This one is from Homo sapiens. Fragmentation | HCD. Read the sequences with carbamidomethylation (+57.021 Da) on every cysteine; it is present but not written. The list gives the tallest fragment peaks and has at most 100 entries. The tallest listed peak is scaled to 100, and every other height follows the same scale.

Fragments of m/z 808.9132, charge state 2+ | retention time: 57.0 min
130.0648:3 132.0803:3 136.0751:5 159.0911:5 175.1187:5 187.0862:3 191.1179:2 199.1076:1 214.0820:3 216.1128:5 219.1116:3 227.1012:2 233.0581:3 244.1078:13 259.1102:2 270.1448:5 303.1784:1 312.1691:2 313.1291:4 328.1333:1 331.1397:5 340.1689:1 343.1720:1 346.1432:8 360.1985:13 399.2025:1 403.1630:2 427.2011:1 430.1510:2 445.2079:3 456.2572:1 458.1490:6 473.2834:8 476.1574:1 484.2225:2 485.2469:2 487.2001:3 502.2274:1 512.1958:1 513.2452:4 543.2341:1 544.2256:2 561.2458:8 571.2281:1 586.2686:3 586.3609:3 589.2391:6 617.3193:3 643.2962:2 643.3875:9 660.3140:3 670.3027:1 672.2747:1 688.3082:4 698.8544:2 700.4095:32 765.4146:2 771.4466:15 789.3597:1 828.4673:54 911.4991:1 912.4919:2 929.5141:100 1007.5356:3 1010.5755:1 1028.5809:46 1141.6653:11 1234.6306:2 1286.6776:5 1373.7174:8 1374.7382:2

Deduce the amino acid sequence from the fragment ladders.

With a charge of 2+, the precursor at m/z 808.9132 amounts to 1615.812 Da as a neutral molecule.

y series from the C-terminal end, starting value H2O + H+ (19.018):
y1 175.1187: +156.1009 = R
y2 303.1784: +128.0597 = Q
y3 360.1985: +57.0201 = G
y4 473.2834: +113.0849 = L/I
y5 586.3609: +113.0775 = L/I
y6 643.3875: +57.0266 = G
y7 700.4095: +57.0220 = G
y8 771.4466: +71.0371 = A
y9 828.4673: +57.0207 = G
y10 929.5141: +101.0468 = T
y11 1028.5809: +99.0668 = V
y12 1141.6653: +113.0844 = L/I
From the last y ion to the intact peptide (MH+): 475.15 = residues not identified by this step

The b ions, taken from the N-terminus, build up from a proton (1.007):
b? 476.1574: +475.1501 = residues not identified by this step
b? 589.2391: +113.0817 = L/I
b? 688.3082: +99.0691 = V
b? 789.3597: +101.0515 = T

Together the steps give <475.1501>LVTGAGGLLGQR, with each open stretch written as its mass. I and L are not distinguished.

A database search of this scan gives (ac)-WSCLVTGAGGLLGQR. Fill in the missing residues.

The gap of 475.1501 is (ac)-WSC(cam), calculated 475.153.
Its calculated mass is 1615.814 Da, and the precursor gives 1615.812.

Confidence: 0.99
Peak labels:
y10 929.5141
y9 828.4673
y11 1028.5809
y7 700.4095
y8 771.4466
y3 360.1985
y12 1141.6653
y6 643.3875
a4 561.2458
y4 473.2834
b3-H2O 458.1490
b4 589.2391
y1 175.1187
immonium W 159.0911
b5 688.3082
a5 660.3140
y5 586.3609
y10-NH3 912.4919
y10-H2O 911.4991
b5-H2O 670.3027
b6 789.3597
b3 476.1574
y11-H2O 1010.5755
y4-NH3 456.2572
y3-NH3 343.1720
b4-H2O 571.2281
y2 303.1784